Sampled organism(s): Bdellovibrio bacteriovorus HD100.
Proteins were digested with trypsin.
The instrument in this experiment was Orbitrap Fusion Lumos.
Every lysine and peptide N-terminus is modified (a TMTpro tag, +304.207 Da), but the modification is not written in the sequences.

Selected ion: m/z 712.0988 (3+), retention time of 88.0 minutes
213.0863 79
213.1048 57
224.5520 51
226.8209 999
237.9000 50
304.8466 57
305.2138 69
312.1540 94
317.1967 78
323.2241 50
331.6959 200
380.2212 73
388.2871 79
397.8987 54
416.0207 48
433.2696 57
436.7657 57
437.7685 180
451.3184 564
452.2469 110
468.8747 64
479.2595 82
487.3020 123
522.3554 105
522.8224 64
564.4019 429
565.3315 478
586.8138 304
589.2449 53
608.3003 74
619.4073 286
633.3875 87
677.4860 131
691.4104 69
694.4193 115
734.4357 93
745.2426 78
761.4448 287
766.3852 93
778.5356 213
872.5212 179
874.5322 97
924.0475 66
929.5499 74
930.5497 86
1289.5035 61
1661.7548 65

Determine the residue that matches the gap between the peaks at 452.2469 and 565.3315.
The spacing comes out at 113.0846. That corresponds to leucine or isoleucine (L/I), residue mass 113.0841.

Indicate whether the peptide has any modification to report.
Yep: oxidation on M1.

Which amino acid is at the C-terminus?
Lysine (K).

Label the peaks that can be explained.
451.3184 = y1 +K, 564.4019 = y2 +L, 677.4860 = y3 +L, 778.5356 = y4 +T, 452.2469 = b1 +M[Oxidation], 565.3315 = b2 +L, 872.5212 = b5 +PPL, 929.5499 = b6 +G, 479.2595 = internal-PPLGN, 608.3003 = internal-PPLGNE, 305.2138 = tag ion, 930.5497 = b6 M+1

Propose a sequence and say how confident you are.
M[Oxidation]LPPLGNEAITLLK - 99%